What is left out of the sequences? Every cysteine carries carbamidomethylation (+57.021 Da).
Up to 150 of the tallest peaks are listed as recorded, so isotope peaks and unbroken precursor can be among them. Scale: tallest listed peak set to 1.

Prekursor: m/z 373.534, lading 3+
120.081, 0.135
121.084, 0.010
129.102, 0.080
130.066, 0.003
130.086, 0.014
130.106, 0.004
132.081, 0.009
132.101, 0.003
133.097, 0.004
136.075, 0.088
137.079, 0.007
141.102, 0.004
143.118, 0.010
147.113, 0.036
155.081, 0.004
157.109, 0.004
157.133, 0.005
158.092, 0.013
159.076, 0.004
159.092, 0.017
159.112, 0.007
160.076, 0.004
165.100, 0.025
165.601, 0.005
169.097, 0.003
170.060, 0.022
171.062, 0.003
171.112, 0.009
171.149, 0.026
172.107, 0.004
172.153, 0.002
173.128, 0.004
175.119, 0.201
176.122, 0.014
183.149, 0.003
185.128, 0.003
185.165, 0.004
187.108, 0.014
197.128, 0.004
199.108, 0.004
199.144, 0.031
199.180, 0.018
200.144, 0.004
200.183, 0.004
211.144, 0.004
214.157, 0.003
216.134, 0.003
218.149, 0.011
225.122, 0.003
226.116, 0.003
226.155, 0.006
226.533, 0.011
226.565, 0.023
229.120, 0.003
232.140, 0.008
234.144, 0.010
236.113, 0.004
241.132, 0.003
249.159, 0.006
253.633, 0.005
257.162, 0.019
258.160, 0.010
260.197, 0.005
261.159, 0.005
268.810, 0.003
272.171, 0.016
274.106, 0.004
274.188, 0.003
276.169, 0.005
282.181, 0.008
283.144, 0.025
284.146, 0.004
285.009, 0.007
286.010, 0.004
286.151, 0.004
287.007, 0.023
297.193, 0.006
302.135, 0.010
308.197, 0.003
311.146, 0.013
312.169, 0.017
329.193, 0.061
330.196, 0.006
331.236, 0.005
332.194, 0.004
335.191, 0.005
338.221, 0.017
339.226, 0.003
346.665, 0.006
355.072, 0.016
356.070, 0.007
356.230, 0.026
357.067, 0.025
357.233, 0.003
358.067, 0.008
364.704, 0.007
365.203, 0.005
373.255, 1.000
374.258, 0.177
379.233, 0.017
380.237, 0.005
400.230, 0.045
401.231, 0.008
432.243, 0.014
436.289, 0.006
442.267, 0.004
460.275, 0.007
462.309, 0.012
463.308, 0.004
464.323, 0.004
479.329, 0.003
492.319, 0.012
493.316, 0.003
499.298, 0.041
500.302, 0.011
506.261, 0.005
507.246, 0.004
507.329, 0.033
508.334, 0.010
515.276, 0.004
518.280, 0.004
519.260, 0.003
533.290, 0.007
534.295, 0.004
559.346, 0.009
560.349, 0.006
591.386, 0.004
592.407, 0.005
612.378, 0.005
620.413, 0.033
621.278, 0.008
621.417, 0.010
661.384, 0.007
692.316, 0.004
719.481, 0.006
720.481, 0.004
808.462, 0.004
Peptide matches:
* FYFKTPTSK: 99%
Chemical formula: C55H79N11O14 | Monoisotopic mass: 1117.5808 Da | Explained intensity: 16% | Bond coverage: 6 of 8 | Observed mass: 1117.580 Da
Identified fragments:
120.08	imm. F
121.08	imm. F isotope
129.10	y1-H2O
130.09	y1-NH3
130.11	y1-H2O isotope
136.08	imm. Y
137.08	imm. Y isotope
147.11	y1
159.09	y3-H2O++
216.13	y2-H2O
234.14	y2
283.14	a2
284.15	a2 isotope
335.19	y3
432.24	y4
515.28	y5-H2O
533.29	y5
534.30	y5 isotope
661.38	y6
Another precursor seems to contribute: KPPLAIVAPGR, 3+, precursor 373.57. Ions: y1 175.12, b2 226.16, y2 232.14, y3 329.19, y4 400.23, b4 436.29, y5 499.30, b5 507.33, y6 612.38, b6 620.41, b7 719.48

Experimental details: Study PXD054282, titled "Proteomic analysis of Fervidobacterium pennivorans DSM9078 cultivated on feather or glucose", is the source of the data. Species of origin: Fervidobacterium pennivorans DSM 9078. Experimental condition: strain: DSM 9078; genome: CP003260. The digest was prepared with trypsin. Note that the instrument was Orbitrap Exploris 480.